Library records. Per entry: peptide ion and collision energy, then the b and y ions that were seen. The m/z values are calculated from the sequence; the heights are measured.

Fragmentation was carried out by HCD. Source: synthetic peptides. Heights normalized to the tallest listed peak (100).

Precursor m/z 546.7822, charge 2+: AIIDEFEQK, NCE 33
147.113[11] <y1>
185.128[52] <b2>
275.171[24] <y2>
298.213[2] <b3>
404.214[10] <y3>
413.239[2] <b4>
454.722[1] <y7++>
551.282[22] <y4>
680.325[31] <y5>
795.352[81] <y6>
908.436[100] <y7>
1021.520[1] <y8>

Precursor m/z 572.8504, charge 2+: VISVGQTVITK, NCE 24
147.113[2] <y1>
213.160[47] <b2>
248.160[5] <y2>
300.192[12] <b3>
361.245[3] <y3>
399.260[1] <b4>
423.258[1] <y8++>
460.313[2] <y4>
466.774[8] <y9++>
523.316[6] <y10++>
561.361[3] <y5>
685.388[1] <b7>
689.419[4] <y6>
746.441[37] <y7>
845.509[12] <y8>
932.541[100] <y9>
1045.625[2] <y10>

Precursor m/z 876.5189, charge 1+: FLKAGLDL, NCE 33
247.129[10] <y2>
261.160[22] <b2>
389.255[11] <b3>
460.292[100] <b4>
517.313[33] <b5>
616.366[93] <y6>
630.397[48] <b6>
729.451[8] <y7>
745.424[29] <b7>

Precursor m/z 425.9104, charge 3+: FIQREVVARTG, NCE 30
177.087[2] <y2>
261.160[3] <b2>
333.188[2] <y3>
337.685[2] <b5++>
404.225[12] <y4>
444.257[5] <y8++>
503.294[16] <y5>
508.286[100] <y9++>
564.828[49] <y10++>
602.362[3] <y6>
674.362[4] <b5>
731.405[3] <y7>
773.430[2] <b6>

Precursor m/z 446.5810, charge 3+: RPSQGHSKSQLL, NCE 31
132.102[56] <y1>
245.186[23] <y2>
254.161[19] <b2>
332.170[31] <b6++>
341.193[8] <b3>
375.686[19] <b7++>
406.735[4] <y7++>
435.246[6] <y8++>
439.733[44] <b8++>
469.252[31] <b4>
483.249[42] <b9++>
499.275[13] <y9++>
526.273[63] <b5>
547.279[100] <b10++>
588.372[6] <y5>
603.821[54] <b11++>
663.332[35] <b6>
675.404[15] <y6>
750.364[33] <b7>
878.459[8] <b8>

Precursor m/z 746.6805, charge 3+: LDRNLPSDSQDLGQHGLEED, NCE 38
134.045[64] <y1>
229.118[9] <b2>
263.087[7] <y2>
385.219[18] <b3>
456.233[5] <b8++>
499.262[46] <b4>
612.346[100] <b5>
699.294[20] <y6>
709.399[5] <b6>
796.431[14] <b7>
867.414[12] <b16++>
884.374[12] <y8>
911.458[69] <b8>
997.458[7] <y9>
998.490[14] <b9>
1112.485[9] <y10>
1241.576[22] <b11>
1354.660[4] <b12>
1539.740[8] <b14>

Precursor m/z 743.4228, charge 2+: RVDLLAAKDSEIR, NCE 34
175.119[44] <y1>
256.177[7] <b2>
288.203[92] <y2>
371.204[84] <b3>
417.246[2] <y3>
484.288[10] <b4>
491.788[5] <b9++>
504.278[100] <y4>
535.304[3] <b10++>
558.325[1] <y10++>
597.372[11] <b5>
599.825[5] <b11++>
615.838[2] <y11++>
619.305[8] <y5>
656.367[3] <b12++>
665.372[4] <y12++>
668.409[12] <b6>
739.446[15] <b7>
747.400[6] <y6>
818.437[8] <y7>
867.541[9] <b8>
889.474[16] <y8>
982.568[55] <b9>
1002.558[14] <y9>
1069.600[2] <b10>
1115.642[47] <y10>
1198.643[34] <b11>
1230.669[9] <y11>
1311.727[6] <b12>
1329.737[10] <y12>

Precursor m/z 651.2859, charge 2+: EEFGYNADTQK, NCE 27
147.113[10] <y1>
259.092[57] <b2>
275.171[7] <y2>
376.219[21] <y3>
406.161[6] <b3>
420.198[6] <y7++>
448.709[3] <y8++>
463.182[3] <b4>
491.246[23] <y4>
522.243[46] <y9++>
562.283[37] <y5>
626.246[2] <b5>
676.326[97] <y6>
839.389[40] <y7>
896.411[100] <y8>
1043.479[68] <y9>

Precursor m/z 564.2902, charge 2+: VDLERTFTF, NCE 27
166.086[70] <y1>
215.103[52] <b2>
267.134[64] <y2>
328.187[7] <b3>
357.693[2] <b6++>
414.202[2] <y3>
431.227[4] <b7++>
457.243[12] <y7++>
481.751[11] <b8++>
515.250[1] <y4>
613.330[9] <b5>
671.351[21] <y5>
714.378[13] <b6>
800.394[50] <y6>
861.446[73] <b7>
913.478[100] <y7>
962.494[50] <b8>
1028.505[78] <y8>

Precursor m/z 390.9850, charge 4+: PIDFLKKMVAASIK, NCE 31
147.113[82] <y1>
209.637[4] <y4++>
211.144[25] <b2>
260.197[37] <y2>
325.189[11] <b8+++>
326.171[63] <b3>
347.229[71] <y3>
358.212[8] <b9+++>
412.590[6] <y11+++>
418.266[100] <y4>
421.760[21] <b7++>
424.257[8] <y8++>
473.239[39] <b4>
487.281[19] <b8++>
488.305[16] <y9++>
488.627[9] <y13+++>
489.303[82] <y5>
536.815[5] <b9++>
544.847[9] <y10++>
572.333[4] <b10++>
586.324[8] <b5>
588.372[16] <y6>
618.381[4] <y11++>
675.894[16] <y12++>
714.419[5] <b6>
719.412[10] <y7>
732.436[5] <y13++>
847.507[10] <y8>

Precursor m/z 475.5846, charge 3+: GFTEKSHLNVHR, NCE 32
175.119[45] <y1>
205.097[25] <b2>
206.127[1] <y3++>
263.148[2] <y4++>
306.145[6] <b3>
312.178[18] <y2>
319.690[7] <y5++>
388.220[15] <y6++>
394.190[6] <b7++>
411.246[18] <y3>
431.736[19] <y7++>
450.732[2] <b8++>
495.783[46] <y8++>
507.754[4] <b9++>
525.289[60] <y4>
560.305[28] <y9++>
610.828[100] <y10++>
638.373[32] <y5>
650.314[2] <b6>
684.363[1] <y11++>
775.432[16] <y6>
787.373[7] <b7>
862.464[26] <y7>
990.559[5] <y8>

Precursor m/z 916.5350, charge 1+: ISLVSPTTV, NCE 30
201.123[17] <b2>
219.134[15] <y2>
314.207[11] <b3>
320.182[8] <y3>
413.276[7] <b4>
417.234[100] <y4>
500.308[7] <b5>
504.266[49] <y5>
597.361[1] <b6>
603.335[2] <y6>
698.408[2] <b7>
716.419[1] <y7>
799.456[2] <b8>

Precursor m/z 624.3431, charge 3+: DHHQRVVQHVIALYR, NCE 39
175.119[55] <y1>
253.093[91] <b2>
337.660[25] <b5++>
338.182[9] <y2>
387.194[17] <b6++>
390.152[12] <b3>
436.261[7] <y7++>
436.728[10] <b7++>
451.266[10] <y3>
500.757[22] <b8++>
518.211[3] <b4>
522.303[41] <y4>
549.825[2] <y9++>
569.287[13] <b9++>
618.821[4] <b10++>
635.388[100] <y5>
674.312[7] <b5>
677.409[5] <y11++>
734.456[53] <y6>
741.439[18] <y12++>
773.380[4] <b6>
809.968[33] <y13++>
871.515[21] <y7>
872.449[12] <b7>
999.573[9] <y8>
1000.507[27] <b8>
1098.642[5] <y9>
1137.566[2] <b9>
1197.710[4] <y10>

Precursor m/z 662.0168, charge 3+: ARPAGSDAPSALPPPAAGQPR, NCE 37
175.119[10] <y1>
228.146[5] <b2>
272.172[7] <y2>
328.162[3] <b7++>
348.693[32] <y7++>
363.680[11] <b8++>
397.219[75] <y8++>
445.746[30] <y9++>
455.723[4] <b10++>
457.252[5] <y4>
528.289[12] <y5>
540.289[6] <b6>
599.326[13] <y6>
655.316[46] <b7>
696.379[52] <y7>
726.353[47] <b8>
793.432[45] <y8>
890.484[100] <y9>
910.438[8] <b10>
981.475[37] <b11>
1094.559[24] <b12>